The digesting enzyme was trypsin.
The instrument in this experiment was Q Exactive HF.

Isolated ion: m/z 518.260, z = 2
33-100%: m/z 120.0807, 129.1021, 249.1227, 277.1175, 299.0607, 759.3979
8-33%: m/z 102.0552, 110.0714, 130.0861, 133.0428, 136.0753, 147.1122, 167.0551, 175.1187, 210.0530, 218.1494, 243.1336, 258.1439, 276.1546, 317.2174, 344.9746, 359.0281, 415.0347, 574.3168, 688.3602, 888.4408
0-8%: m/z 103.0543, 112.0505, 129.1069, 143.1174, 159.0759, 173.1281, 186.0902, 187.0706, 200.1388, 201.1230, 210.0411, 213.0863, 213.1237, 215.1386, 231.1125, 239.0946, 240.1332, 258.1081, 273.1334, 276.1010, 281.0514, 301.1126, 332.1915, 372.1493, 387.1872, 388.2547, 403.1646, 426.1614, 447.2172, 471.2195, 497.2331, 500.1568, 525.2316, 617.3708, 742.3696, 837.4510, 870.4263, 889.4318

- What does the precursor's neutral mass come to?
  Take the m/z, subtract 1.00728, multiply what remains by 2, and you get 1034.505 Da.

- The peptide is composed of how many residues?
  10 residues in total.

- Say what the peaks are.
  147.1122 = y1 +K; 218.1494 = y2 +A; 317.2174 = y3 +V; 388.2547 = y4 +A; 574.3168 = y6 +GE; 688.3602 = y7 +N; 759.3979 = y8 +A; 888.4408 = y9 +E; 277.1175 = b2 +FE; 129.1021 = y1-H2O; 130.0861 = y1-NH3; 200.1388 = y2-H2O; 201.1230 = y2-NH3; 742.3696 = y8-NH3; 870.4263 = y9-H2O; 249.1227 = a2; 159.0759 = int GE-CO; 187.0706 = int GE; 258.1081 = int GEA; 301.1126 = int NGE; 372.1493 = int EANG; 102.0552 = immonium E; 120.0807 = immonium F

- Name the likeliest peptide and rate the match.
  FEANGEAVAK (confident)

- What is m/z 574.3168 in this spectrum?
  The signal at m/z 574.3168 is annotated y6: the last 6 residues (GEAVAK), charge 1+.

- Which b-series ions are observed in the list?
  b2.